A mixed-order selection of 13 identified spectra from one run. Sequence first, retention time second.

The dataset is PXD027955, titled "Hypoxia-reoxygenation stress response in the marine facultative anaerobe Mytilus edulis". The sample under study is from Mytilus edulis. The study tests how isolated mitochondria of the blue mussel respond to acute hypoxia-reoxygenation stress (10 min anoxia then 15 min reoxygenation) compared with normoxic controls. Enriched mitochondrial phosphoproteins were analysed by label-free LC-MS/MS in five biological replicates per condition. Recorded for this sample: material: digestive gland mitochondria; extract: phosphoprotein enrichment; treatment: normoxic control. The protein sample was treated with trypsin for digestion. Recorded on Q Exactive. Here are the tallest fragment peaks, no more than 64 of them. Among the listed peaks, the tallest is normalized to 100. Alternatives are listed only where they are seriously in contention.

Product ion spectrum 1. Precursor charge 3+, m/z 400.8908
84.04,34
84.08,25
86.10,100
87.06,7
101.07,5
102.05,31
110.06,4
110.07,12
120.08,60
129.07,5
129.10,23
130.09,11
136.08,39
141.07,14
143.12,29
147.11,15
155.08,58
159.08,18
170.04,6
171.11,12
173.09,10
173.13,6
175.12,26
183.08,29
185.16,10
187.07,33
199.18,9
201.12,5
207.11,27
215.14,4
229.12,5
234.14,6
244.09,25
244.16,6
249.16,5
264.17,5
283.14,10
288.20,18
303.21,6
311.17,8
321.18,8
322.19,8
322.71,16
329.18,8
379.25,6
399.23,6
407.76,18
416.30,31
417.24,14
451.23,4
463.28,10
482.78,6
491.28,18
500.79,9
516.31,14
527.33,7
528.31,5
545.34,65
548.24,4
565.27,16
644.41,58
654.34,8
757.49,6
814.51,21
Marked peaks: y1 +K = 147.11; y2 +R = 303.21; y3 +L = 416.30; y4 +E = 545.34; y5 +V = 644.41; y5++ = 322.71; y6 +L = 757.49; y6++ = 379.25; y7 +G = 814.51; y7++ = 407.76; y9++ +GE = 500.79; y1-H2O = 129.10; y1-NH3 = 130.09; y4-H2O = 527.33; y4-NH3 = 528.31; y4-H2O++ = 264.17; y8-H2O++ = 463.28; b2-H2O = 183.08; a1 = 102.05; a2 = 173.09; int(AG-CO) = 101.07; int(AG) = 129.07; int(GL-CO) = 143.12; int(GE-CO) = 159.08; int(GL) = 171.11; int(GE) = 187.07; int(VE-CO) = 201.12; int(VE) = 229.12; int(GEG) = 244.09; int(ELR) = 399.23; immonium E-H2O = 84.04; immonium K-NH3 = 84.08; immonium L/I = 86.10
Top hit: EAGEGLVELRK, near certain
Recorded at 50.9 min

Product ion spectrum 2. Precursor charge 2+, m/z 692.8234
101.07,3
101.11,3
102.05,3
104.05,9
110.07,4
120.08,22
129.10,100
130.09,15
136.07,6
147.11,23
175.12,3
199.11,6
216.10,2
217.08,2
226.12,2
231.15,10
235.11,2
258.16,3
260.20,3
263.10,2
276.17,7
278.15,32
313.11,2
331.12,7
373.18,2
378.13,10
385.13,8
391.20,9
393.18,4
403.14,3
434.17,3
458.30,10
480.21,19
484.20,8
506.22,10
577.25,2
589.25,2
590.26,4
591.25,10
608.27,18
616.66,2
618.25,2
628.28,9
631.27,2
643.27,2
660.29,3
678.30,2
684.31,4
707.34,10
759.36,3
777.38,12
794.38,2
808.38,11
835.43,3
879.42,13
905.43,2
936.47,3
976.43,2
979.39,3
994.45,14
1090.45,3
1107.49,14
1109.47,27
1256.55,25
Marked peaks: y1 +K = 147.11; y2 +M = 278.15; y3 +D = 393.18; y4 +S = 480.21; y5 +Q = 608.27; y6 +V = 707.34; y7 +T = 808.38; y8 +A = 879.42; y9 +D = 994.45; y10 +D = 1109.47; y11 +F = 1256.55; b2 +KF = 276.17; b3 +D = 391.20; b4 +D = 506.22; b5 +A = 577.25; b6 +T = 678.30; b7 +V = 777.38; b8 +Q = 905.43; b10 +SD = 1107.49; y1-H2O = 129.10; y1-NH3 = 130.09; y5-H2O = 590.26; y5-NH3 = 591.25; y9-H2O = 976.43; b2-H2O = 258.16; b3-H2O = 373.18; b6-H2O = 660.29; b7-H2O = 759.36; b10-NH3 = 1090.45; a1 = 101.11; precursor-NH3++ = 684.31; int(QS) = 216.10; int(FD-CO) = 235.11; int(FD) = 263.10; int(QSD-H2O) = 313.11; int(QSD) = 331.12; int(FDD) = 378.13; int(DDAT) = 403.14; immonium Q = 101.07; immonium M = 104.05; immonium F = 120.08
Top hit: KFDDATVQSDMK, near certain
Recorded at 44.8 min

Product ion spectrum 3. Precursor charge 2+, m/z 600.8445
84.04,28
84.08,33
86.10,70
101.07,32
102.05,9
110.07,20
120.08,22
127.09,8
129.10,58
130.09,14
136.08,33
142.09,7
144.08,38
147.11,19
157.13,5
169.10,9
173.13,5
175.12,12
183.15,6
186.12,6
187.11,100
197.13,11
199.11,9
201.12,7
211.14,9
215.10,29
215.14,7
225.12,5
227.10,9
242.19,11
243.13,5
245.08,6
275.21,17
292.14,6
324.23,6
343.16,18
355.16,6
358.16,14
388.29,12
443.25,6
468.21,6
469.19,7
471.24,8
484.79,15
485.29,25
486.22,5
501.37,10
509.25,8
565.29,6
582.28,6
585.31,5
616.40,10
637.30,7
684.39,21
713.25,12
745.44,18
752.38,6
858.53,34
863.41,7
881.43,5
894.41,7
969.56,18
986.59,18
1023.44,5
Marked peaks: y1 +K = 147.11; y2 +K = 275.21; y3 +L = 388.29; y4 +I = 501.37; y5 +D = 616.40; y6 +E = 745.44; y7 +L = 858.53; y8 +Q = 986.59; b2 +DV = 215.10; b3 +Q = 343.16; y1-H2O = 129.10; y1-NH3 = 130.09; y8-NH3 = 969.56; y8-H2O++ = 484.79; y8-NH3++ = 485.29; a2 = 187.11; int(LE-CO) = 215.14; int(LE-H2O) = 225.12; int(LK) = 242.19; int(LE) = 243.13; int(ED) = 245.08; int(LED) = 358.16; int(LEDI) = 471.24; int(QLED) = 486.22; immonium E-H2O = 84.04; immonium K-NH3 = 84.08; immonium L/I = 86.10; immonium Q = 101.07; immonium E = 102.05
Top hit: DVQLEDILKK, near certain
Recorded at 89.5 min

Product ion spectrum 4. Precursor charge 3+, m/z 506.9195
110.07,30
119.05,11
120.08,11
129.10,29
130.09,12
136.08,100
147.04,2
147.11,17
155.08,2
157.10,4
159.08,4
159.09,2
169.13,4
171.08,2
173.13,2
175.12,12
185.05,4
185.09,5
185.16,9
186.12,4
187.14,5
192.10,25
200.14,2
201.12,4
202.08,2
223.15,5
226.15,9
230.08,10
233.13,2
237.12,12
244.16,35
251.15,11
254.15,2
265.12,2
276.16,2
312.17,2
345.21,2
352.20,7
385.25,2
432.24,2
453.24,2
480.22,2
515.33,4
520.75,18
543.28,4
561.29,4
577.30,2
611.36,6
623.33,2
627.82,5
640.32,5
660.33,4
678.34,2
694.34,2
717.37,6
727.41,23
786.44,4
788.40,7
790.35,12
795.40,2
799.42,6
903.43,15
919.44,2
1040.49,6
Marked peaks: y1 +K = 147.11; y2 +P = 244.16; y3 +T = 345.21; y4 +S = 432.24; y5 +E = 561.29; y7 +ND = 790.35; y8 +L = 903.43; y9 +H = 1040.49; y9++ = 520.75; y10++ +L = 577.30; y11++ +T = 627.82; y12++ +T = 678.34; b2 +YT = 265.12; y1-H2O = 129.10; y1-NH3 = 130.09; y2-H2O = 226.15; y5-H2O = 543.28; a2 = 237.12; int(LH-CO) = 223.15; int(ND) = 230.08; int(LH) = 251.15; int(TLH) = 352.20; int(TTLH) = 453.24; int(HLND) = 480.22; immonium H = 110.07; immonium Y = 136.08
Top hit: YTTLHLNDESTPK, near certain
Recorded at 48.9 min

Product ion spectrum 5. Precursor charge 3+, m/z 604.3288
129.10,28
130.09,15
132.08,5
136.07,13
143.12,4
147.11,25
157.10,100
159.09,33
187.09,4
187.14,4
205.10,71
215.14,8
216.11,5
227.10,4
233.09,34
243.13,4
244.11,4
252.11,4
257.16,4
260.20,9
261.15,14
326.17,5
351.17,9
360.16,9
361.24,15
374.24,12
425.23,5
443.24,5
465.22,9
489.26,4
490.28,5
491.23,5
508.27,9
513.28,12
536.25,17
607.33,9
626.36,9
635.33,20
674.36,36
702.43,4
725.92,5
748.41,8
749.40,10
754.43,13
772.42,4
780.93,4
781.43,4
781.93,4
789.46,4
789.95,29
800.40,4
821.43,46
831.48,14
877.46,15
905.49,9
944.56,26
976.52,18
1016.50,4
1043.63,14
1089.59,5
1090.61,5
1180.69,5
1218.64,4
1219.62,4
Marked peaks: y1 +K = 147.11; y2 +I = 260.20; y3 +T = 361.24; y4 +E = 490.28; y6 +VL = 702.43; y7 +E = 831.48; y8 +I = 944.56; y9 +V = 1043.63; y10 +H = 1180.69; y13++ +GVN = 725.92; y14++ +G = 754.43; y15++ +A = 789.95; b2 +TM = 233.09; y1-H2O = 129.10; y1-NH3 = 130.09; y15-H2O++ = 780.93; y15-NH3++ = 781.43; a2 = 205.10; int(VNH) = 351.17; y15-NH3++ 13C = 781.93
Top hit: TMAGGVNHVIEVLETIK, near certain
Recorded at 118.0 min

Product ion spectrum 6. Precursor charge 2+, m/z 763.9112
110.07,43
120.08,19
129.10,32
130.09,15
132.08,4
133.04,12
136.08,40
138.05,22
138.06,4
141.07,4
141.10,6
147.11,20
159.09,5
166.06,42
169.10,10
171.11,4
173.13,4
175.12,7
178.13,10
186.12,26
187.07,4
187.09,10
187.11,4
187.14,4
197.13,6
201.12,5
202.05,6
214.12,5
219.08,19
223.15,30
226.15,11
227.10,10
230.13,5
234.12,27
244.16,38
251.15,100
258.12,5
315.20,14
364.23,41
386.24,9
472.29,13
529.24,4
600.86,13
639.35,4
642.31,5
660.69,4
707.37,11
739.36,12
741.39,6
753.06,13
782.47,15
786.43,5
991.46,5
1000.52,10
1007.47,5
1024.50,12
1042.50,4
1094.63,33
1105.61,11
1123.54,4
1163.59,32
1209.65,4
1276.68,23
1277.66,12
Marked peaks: y1 +K = 147.11; y2 +P = 244.16; y3 +A = 315.20; y4 +A = 386.24; y8 = 786.43; y10 +DV = 1000.52; y11 +Y = 1163.59; y12 +L = 1276.68; y13++ +H = 707.37; b2 +IH = 251.15; b3 +L = 364.23; b5 +YD = 642.31; b6 +V = 741.39; y1-H2O = 129.10; y1-NH3 = 130.09; y2-H2O = 226.15; b9-H2O = 1024.50; a2 = 223.15; int(AP-CO) = 141.10; int(AP) = 169.10; int(VA) = 171.11; int(TV-CO) = 173.13; int(TV) = 201.12; int(HLYD) = 529.24; immonium H = 110.07; immonium Y = 136.08
Top hit: IHLYDVAETVAAPK, near certain
Recorded at 84.2 min

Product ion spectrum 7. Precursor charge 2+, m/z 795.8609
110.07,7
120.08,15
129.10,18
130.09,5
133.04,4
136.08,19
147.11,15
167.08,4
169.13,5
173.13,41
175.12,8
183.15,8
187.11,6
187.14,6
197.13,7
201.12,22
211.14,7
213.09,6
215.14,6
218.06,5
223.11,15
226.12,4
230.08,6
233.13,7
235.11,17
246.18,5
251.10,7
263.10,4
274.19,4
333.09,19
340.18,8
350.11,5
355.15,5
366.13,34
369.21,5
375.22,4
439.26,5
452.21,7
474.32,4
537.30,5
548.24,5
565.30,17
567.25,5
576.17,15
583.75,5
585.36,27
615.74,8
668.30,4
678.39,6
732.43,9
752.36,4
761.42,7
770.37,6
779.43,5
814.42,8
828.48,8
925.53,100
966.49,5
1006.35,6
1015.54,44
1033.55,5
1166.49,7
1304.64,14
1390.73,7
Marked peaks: y1 +K = 147.11; y2 +V = 246.18; y3 +E = 375.22; y5 +PL = 585.36; y6 +F = 732.43; y9 +PGE = 1015.54; b2 +C[+57.0215]G = 218.06; b3 +D = 333.09; b5 +QD = 576.17; b9 = 1006.35; y1-H2O = 129.10; y1-NH3 = 130.09; a1 = 133.04; int(PLE) = 340.18; int(PLEV) = 439.26; immonium F = 120.08
Top hit: C[+57.0215]GDQDPGEFPLEVK, near certain
Recorded at 87.6 min

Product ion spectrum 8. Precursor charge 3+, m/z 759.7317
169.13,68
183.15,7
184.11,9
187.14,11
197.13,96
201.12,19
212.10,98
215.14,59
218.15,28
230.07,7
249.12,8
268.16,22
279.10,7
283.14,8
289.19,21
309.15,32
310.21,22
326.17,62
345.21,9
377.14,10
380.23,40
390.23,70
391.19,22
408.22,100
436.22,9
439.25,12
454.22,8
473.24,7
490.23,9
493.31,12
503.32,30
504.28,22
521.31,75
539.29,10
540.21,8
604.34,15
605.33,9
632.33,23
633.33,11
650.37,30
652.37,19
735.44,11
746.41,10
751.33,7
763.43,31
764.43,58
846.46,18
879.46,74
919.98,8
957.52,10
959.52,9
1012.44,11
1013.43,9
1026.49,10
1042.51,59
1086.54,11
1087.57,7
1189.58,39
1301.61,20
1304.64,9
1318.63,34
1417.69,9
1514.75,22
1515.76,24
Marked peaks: y2 +AK = 218.15; y3 +A = 289.19; y4 +T = 390.23; y5 +I = 503.32; y7 +NF = 764.43; y8 +D = 879.46; y9 +Y = 1042.51; y10 +F = 1189.58; y11 +E = 1318.63; y12 +V = 1417.69; y13 +P = 1514.75; b4 = 454.22; b7 +PVI = 763.43; y2-NH3 = 201.12; y11-NH3 = 1301.61; b4-H2O = 436.22; b6-H2O = 632.33; b6-NH3 = 633.33; b7-NH3 = 746.41; a2 = 215.14; a7 = 735.44; int(PNP) = 309.15; int(PVI) = 310.21; int(PVE) = 326.17; int(DNF) = 377.14; int(PNPV) = 408.22; int(IPVE) = 439.25; int(PVEF) = 473.24; int(DNFI) = 490.23; int(PNPVI) = 521.31; int(PVEFYD) = 751.33; y13 13C = 1515.76
Top hit: ELPNPVIPVEFYDNFITAAK, near certain
Recorded at 148.2 min

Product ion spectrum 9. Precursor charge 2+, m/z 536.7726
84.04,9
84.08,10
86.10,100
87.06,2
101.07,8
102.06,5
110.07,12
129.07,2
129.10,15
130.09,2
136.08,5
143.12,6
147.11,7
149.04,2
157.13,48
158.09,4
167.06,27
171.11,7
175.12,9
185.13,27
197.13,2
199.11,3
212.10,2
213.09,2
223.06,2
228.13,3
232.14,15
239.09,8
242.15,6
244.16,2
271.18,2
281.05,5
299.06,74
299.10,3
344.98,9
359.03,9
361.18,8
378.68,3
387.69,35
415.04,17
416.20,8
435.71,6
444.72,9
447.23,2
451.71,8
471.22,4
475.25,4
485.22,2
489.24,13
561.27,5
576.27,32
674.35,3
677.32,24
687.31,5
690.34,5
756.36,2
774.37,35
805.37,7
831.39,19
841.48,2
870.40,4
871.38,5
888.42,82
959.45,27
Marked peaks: y1 +R = 175.12; y2 +G = 232.14; y3 +E = 361.18; y4 +Q = 489.24; y5 +S = 576.27; y6 +T = 677.32; y7 +P = 774.37; y7++ = 387.69; y8 +G = 831.39; y8++ = 416.20; y9 +G = 888.42; y10 +A = 959.45; b2 +LA = 185.13; b3 +G = 242.15; y1-NH3 = 158.09; y7-H2O = 756.36; y7-H2O++ = 378.68; y9-H2O = 870.40; y9-NH3 = 871.38; y9-H2O++ = 435.71; y10-H2O++ = 471.22; a2 = 157.13; int(AG) = 129.07; int(PT-CO) = 171.11; int(PT) = 199.11; int(GGP) = 212.10; immonium E-H2O = 84.04; immonium L/I = 86.10; immonium Q = 101.07; immonium E = 102.06
Top hit: LAGGPTSQEGR, near certain
Recorded at 17.3 min

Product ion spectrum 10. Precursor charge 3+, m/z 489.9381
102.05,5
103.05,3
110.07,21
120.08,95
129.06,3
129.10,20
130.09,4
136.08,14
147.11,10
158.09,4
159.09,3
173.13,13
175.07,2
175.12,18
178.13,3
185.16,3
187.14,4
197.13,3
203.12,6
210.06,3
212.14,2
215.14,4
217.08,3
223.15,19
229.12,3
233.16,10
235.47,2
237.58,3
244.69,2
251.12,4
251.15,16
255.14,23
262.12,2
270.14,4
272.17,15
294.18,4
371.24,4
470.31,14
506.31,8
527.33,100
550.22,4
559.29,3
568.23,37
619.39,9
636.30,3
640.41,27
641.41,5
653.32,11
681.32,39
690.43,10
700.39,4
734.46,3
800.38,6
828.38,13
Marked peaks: y1 +R = 175.12; y2 +P = 272.17; y3 +V = 371.24; y4 +V = 470.31; y5 +G = 527.33; y6 +I = 640.41; b2 +HI = 251.15; b5 +DSD = 568.23; b6 +L = 681.32; b7 +F = 828.38; y1-NH3 = 158.09; y2-NH3 = 255.14; b5-H2O = 550.22; a2 = 223.15; a6 = 653.32; int(VP) = 197.13; int(ID) = 229.12; immonium H = 110.07; immonium F = 120.08
Top hit: HIDSDLFIGVVPR, near certain
Recorded at 98.0 min

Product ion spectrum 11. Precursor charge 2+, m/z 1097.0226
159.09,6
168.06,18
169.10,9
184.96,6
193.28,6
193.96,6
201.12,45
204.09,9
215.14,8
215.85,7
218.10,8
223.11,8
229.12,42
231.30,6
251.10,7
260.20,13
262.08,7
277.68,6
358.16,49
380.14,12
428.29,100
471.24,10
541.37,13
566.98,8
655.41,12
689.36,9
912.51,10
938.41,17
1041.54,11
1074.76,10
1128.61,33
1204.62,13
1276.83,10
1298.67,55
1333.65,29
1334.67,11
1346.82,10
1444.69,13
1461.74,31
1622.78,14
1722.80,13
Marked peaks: y2 +LK = 260.20; y4 +PA = 428.29; y5 +L = 541.37; y6 +N = 655.41; y8 +QE = 912.51; y9 +E = 1041.54; y10 +Y = 1204.62; y11 +E = 1333.65; y12 +Q = 1461.74; y14 +TC[+57.0215] = 1722.80; b2 +DI = 229.12; b3 +E = 358.16; b4 +I = 471.24; y12-NH3 = 1444.69; a2 = 201.12; int(PA) = 169.10; int(IT) = 215.14; int(TC[+57.0215]) = 262.08
Top hit: DIEITC[+57.0215]QEYEQENLPALK, near certain
Recorded at 105.5 min

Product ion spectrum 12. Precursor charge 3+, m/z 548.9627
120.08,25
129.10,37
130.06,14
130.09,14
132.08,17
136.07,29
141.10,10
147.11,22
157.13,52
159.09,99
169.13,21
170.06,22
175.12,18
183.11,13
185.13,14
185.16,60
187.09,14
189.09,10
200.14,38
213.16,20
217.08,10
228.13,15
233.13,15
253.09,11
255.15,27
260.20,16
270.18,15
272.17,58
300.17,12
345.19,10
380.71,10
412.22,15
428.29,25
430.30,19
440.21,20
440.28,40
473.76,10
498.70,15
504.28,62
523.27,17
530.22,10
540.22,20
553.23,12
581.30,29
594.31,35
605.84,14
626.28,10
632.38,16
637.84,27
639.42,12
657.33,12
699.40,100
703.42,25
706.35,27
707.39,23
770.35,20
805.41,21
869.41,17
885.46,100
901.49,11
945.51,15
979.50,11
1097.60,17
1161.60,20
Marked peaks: y1 +K = 147.11; y2 +L = 260.20; y4 +PM[+15.9949] = 504.28; y5 +K = 632.38; y6 +A = 703.42; y8 +NQ = 945.51; y10 +SE = 1161.60; y10++ = 581.30; y11++ +L = 637.84; b2 +AL = 185.13; y1-H2O = 129.10; y1-NH3 = 130.09; y4-CH4SO = 440.28; y6-CH4SO = 639.42; y10-CH4SO = 1097.60; y11-CH4SO++ = 605.84; a2 = 157.13; immonium W = 159.09
Top hit: ALWLSENQAKPM[+15.9949]LK, near certain
Recorded at 67.9 min

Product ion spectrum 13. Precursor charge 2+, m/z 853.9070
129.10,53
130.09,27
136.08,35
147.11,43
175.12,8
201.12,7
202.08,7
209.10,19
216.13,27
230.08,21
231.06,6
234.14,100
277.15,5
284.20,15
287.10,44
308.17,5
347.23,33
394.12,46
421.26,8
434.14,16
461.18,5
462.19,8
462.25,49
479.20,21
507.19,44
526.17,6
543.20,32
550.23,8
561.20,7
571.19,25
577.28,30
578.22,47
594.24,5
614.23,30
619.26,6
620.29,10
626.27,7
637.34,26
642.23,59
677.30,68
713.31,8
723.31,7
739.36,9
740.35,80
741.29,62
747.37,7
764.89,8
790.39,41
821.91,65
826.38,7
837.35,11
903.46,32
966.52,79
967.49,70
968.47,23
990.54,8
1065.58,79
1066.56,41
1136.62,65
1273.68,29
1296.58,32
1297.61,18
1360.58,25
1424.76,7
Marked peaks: y1 +K = 147.11; y2 +S = 234.14; y3 +L = 347.23; y4 +D = 462.25; y5 +D = 577.28; y6 +Y = 740.35; y8 +II = 966.52; y9 +V = 1065.58; y10 +A = 1136.62; y11 +H = 1273.68; y11++ = 637.34; b2 +DN = 230.08; b3 +G = 287.10; b4 +M[+15.9949] = 434.14; b5 +H = 571.19; b6 +A = 642.23; b7 +V = 741.29; b12 = 1360.58; y1-H2O = 129.10; y1-NH3 = 130.09; y2-H2O = 216.13; y6-NH3 = 723.31; b5-CH4SO = 507.19; b7-CH4SO = 677.30; b8-CH4SO = 790.39; b12-CH4SO = 1296.58; a2 = 202.08; a5 = 543.20; a6 = 614.23; precursor-CH4SO++ = 821.91; int(LS) = 201.12; int(HA) = 209.10; int(DD) = 231.06; int(IY) = 277.15; int(AVI) = 284.20; int(HAV) = 308.17; int(YDD) = 394.12; int(HAVI) = 421.26; immonium Y = 136.08
Top hit: DNGM[+15.9949]HAVIIYDDLSK, near certain
Recorded at 80.4 min